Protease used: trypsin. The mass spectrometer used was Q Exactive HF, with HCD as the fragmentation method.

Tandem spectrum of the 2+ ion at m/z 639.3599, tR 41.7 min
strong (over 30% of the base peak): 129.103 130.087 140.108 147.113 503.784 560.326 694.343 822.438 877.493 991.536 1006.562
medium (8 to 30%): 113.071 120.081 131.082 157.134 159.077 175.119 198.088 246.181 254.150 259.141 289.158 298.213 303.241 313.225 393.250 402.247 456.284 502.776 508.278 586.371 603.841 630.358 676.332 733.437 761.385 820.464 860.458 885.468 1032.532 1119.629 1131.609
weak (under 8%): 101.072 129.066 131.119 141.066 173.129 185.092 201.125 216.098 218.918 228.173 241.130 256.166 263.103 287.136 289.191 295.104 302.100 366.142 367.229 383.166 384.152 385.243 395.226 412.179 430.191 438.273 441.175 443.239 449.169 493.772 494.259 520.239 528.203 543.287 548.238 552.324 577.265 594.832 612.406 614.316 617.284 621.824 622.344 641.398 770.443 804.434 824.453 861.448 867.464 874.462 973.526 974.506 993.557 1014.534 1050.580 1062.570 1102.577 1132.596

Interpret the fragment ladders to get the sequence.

The precursor, m/z 639.3599 with charge state 2+, has neutral mass 1276.705 Da.

The y series goes from the C-terminus, and its starting value is water plus a proton (19.018):
y1 147.113: +128.095 = K
y2 246.181: +99.068 = V
y3 393.250: +147.069 = F
y4 508.278: +115.028 = D
y? 694.343: +186.065 = a gap, perhaps W, or A + D, or E + G
y? 822.438: +128.095 = K
y? 1006.562: +184.124 = a gap, perhaps A + L/I
The gap from the last y ion to the whole peptide (MH+) is 271.15, which corresponds to residues not identified by this step

b ions in order from the N-terminus, measured from a proton (1.007):
b2 159.077: +158.070 = a gap, perhaps A + S, or G + T
b? 456.284: +297.207 = residues not identified by this step
b? 641.398: +185.114 = a gap, perhaps G + K
b? 770.443: +129.045 = E
b? 885.468: +115.025 = D
b? 1032.532: +147.064 = F
b? 1131.609: +99.077 = V
What is left from the last b ion to MH+ less water: 128.09 = K

b 159.077 plus y 1006.562 differs from the neutral mass plus two protons by 113.08 = L/I
b 641.398 plus y 694.343 differs from the neutral mass plus two protons by 57.02 = G

Together the steps give [158.070 Da]L[184.124 Da]KGEDFVK, with each open stretch written as its mass. L stands for leucine or isoleucine, which have the same mass.

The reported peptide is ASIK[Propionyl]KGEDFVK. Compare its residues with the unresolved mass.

158.070 = AS (calculated 158.069)
184.124 = K[Propionyl] (calculated 184.121)
The whole peptide comes to 1276.703 Da, against 1276.705 measured.

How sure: 0.90
Interpreted peaks:
- F immonium, 120.081
- y1-H2O, 129.103
- y1-NH3, 130.087
- a2, 131.082
- b2-H2O, 141.066
- y1, 147.113
- b2, 159.077
- SI-CO internal, 173.129
- SI internal, 201.125
- y2-H2O, 228.173
- y2, 246.181
- b3-H2O, 254.150
- DF internal, 263.103
- IK[Propionyl] internal, 298.213
- GED internal, 302.100
- K[Propionyl]K internal, 313.225
- SIK[Propionyl] internal, 385.243
- y3, 393.250
- KGED internal, 430.191
- b4-H2O, 438.273
- b8^2, 443.239
- GEDF internal, 449.169
- b4, 456.284
- y8^2, 503.784
- y4, 508.278
- y9^2, 560.326
- y10-H2O^2, 594.832
- y10^2, 603.841
- precursor-H2O^2, 630.358
- b6, 641.398
- y6-H2O, 676.332
- y6, 694.343
- b7, 770.443
- y7-H2O, 804.434
- y7, 822.438
- b8-H2O, 867.464
- b8, 885.468
- y8, 1006.562
- b9-H2O, 1014.534
- b9, 1032.532
- b10, 1131.609